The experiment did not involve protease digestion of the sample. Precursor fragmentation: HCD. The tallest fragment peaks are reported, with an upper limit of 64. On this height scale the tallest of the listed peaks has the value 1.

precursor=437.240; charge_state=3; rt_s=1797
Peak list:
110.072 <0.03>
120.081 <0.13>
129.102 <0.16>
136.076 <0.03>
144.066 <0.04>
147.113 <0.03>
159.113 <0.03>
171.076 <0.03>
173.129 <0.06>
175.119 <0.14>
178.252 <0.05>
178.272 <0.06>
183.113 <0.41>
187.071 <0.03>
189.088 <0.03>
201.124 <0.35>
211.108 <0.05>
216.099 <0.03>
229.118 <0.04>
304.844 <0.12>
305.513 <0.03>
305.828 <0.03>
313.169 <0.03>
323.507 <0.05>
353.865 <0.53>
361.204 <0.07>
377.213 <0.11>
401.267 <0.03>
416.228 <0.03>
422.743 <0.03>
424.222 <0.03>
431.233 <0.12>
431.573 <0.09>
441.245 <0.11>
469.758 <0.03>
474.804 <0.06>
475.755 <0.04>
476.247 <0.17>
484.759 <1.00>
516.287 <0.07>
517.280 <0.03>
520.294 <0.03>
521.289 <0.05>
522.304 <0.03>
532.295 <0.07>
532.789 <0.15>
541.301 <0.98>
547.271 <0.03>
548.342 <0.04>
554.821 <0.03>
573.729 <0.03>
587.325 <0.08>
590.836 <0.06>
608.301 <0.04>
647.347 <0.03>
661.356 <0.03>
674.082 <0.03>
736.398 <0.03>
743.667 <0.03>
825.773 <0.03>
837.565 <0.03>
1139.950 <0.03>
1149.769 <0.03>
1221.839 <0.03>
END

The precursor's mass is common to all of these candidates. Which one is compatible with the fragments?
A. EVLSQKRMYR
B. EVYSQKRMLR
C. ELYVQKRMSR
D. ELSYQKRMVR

A
Per candidate, the matched b and y ions number 8 for A, 4 for B, 2 for C and 2 for D.

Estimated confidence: 0.99
Peak labels: 136.076 imm. Y; 175.119 y1; 201.124 a2; 211.108 b2-H2O; 216.099 internal SQ; 229.118 b2; 313.169 y4++; 323.507 y7+++; 361.204 y8+++; 377.213 y5++; 431.233 prec-H2O+++; 441.245 y6++; 475.755 y7-H2O++; 476.247 y7-NH3++; 484.759 y7++; 532.295 y8-H2O++; 532.789 y8-NH3++; 541.301 y8++; 590.836 y9++; 608.301 y4-NH3; 736.398 y5-NH3